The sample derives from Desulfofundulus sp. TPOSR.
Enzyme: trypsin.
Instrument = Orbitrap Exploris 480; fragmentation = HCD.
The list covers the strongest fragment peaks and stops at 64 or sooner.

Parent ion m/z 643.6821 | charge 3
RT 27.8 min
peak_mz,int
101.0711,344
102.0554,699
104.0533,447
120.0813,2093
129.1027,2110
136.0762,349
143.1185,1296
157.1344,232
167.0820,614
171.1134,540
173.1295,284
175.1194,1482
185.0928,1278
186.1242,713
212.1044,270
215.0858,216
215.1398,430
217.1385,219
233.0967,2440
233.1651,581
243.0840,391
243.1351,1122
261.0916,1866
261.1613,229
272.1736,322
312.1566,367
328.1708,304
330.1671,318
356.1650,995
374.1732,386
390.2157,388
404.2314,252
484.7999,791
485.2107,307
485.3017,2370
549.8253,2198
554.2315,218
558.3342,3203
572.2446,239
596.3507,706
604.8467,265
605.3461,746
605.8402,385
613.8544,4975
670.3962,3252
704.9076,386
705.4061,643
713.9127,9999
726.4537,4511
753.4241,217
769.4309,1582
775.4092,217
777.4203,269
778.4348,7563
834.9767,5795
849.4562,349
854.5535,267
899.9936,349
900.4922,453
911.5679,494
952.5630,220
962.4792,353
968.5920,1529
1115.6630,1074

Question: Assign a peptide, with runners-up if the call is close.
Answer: EMLESLQEGQVVRGVVR
Confidence: 0.99
Alternative assignments: nothing close

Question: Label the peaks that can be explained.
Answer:
y13 2+	713.9127
y14 2+	778.4348
y15 2+	834.9767
y11 2+	613.8544
y12 2+	670.3962
a2	233.0967
y9 2+	485.3017
y10 2+	549.8253
b2	261.0916
y14-H2O 2+	769.4309
y1	175.1194
int. LE	243.1351
b3-H2O	356.1650
y11-NH3 2+	605.3461
a1	102.0554
y13-NH3 2+	705.4061
y16 2+	900.4922
imm M	104.0533
int. LE-CO	215.1398
b2-H2O	243.0840
y13-H2O 2+	704.9076
b3	374.1732
int. LES-H2O	312.1566
imm Q	101.0711
int. LES	330.1671
b4-H2O	485.2107
y11-H2O 2+	604.8467
b5-H2O	572.2446

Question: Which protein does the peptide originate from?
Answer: 4-hydroxy-3-methylbut-2-enyl diphosphate reductase (ispH, A0A1M6HHQ0, Desulfofundulus thermosubterraneus), residues 510 to 526.